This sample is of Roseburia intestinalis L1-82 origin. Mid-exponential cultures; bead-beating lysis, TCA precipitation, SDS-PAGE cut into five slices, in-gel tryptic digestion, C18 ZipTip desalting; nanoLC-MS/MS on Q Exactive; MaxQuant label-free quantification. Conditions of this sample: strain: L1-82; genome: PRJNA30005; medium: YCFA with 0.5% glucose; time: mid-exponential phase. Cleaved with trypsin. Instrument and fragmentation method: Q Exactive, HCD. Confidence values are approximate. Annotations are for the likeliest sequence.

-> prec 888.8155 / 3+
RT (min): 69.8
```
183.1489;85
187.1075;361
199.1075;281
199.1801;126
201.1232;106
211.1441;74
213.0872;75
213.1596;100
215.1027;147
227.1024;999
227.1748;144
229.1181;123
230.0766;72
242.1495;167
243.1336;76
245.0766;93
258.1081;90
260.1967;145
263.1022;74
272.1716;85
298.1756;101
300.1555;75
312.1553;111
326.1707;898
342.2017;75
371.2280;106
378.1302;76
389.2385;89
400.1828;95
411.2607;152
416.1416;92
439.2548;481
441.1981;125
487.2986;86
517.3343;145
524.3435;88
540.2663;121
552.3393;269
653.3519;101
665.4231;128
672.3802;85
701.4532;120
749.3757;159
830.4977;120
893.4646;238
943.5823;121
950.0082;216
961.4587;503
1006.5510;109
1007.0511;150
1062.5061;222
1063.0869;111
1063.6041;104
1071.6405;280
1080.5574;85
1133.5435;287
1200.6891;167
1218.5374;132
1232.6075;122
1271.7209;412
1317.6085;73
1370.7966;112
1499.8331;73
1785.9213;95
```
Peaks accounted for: a(2) = 187.1075 | b(2) = 215.1027 | internal GAL = 242.1495 | internal AEG = 258.1081 | y(2) = 260.1967 | internal EVA = 300.1555 | b(3) = 312.1553 | internal VPE = 326.1707 | internal EVL = 342.2017 | y(3)-H2O = 371.2280 | y(3) = 389.2385 | internal LGND = 400.1828 | internal GNDE = 416.1416 | internal PEVL = 439.2548 | b(4) = 441.1981 | y(4) = 517.3343 | b(5) = 540.2663 | internal PEVLI = 552.3393 | b(6) = 653.3519 | internal PEVLIL = 665.4231 | y(6) = 701.4532 | y(7) = 830.4977 | y(17)(2+) = 893.4646 | y(8) = 943.5823 | y(18)(2+) = 950.0082 | y(19)(2+) = 1006.5510 | y(19)(2+) iso1 = 1007.0511 | y(20)(2+) = 1063.0869 | y(10) = 1071.6405 | y(11) = 1200.6891 | y(12) = 1271.7209 | y(13) = 1370.7966 | y(14) = 1499.8331 | y(17) = 1785.9213
Candidates, best first: {"DVPEVLILGNDEVAEGALEAIKELK": "firm"}
Modified residues: none; Theoretical neutral mass: 2663.4269 Da; Precursor mass error: -0.8 ppm; Precursor neutral mass: 2663.425 Da; Order not shown by the fragments: D1-V2, G9-D11, G16-A17, A20-I21, L24-K25